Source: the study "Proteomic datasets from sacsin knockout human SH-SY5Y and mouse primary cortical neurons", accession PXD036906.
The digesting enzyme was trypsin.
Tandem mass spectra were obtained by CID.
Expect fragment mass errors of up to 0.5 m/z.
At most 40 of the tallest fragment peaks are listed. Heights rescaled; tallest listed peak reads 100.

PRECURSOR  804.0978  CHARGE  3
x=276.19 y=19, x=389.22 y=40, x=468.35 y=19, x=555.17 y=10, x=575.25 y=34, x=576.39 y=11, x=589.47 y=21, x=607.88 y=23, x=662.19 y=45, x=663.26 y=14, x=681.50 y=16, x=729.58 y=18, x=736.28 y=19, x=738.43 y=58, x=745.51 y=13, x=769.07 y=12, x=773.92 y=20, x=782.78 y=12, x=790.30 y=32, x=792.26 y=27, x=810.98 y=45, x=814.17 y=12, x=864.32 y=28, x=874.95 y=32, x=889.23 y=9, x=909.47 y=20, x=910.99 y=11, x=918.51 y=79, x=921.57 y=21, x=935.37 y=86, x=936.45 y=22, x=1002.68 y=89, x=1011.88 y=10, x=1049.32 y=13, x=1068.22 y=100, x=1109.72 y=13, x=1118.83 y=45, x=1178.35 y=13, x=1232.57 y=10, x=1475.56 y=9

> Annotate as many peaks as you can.
276.19 y2 | 389.22 y3 | 575.25 y4 | 662.19 y5 | 790.30 y6 | 921.57 y7 | 1049.32 y8 | 1178.35 y9 | 1475.56 y12 | 738.43 y12^2 | 773.92 y13^2 | 736.28 b4 | 864.32 b5 | 935.37 b6 | 468.35 b6^2 | 1232.57 b9 | 681.50 b10^2 | 745.51 b11^2 | 810.98 b12^2 | 874.95 b13^2 | 918.51 b14^2 | 1011.88 b15^2 | 1068.22 b16^2 | 1118.83 b17^2 | 607.88 b9-H2O^2 | 909.47 b14-H2O^2 | 1002.68 b15-H2O^2 | 1109.72 b17-H2O^2 | 589.47 b3 or y9^2 | 576.39 y4+i | 663.26 y5+i | 936.45 b6+i

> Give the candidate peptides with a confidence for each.
1. [TMT6plex]-VFLFQAPSLEQMQSWITR (99%)

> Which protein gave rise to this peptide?
PH and SEC7 domain-containing protein 1 (Psd, Q5DTT2), residues 846 to 863.

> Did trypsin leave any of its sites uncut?
Zero.

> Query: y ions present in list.
y2, y3, y4, y5, y6, y7, y8, y9, y12 and y13.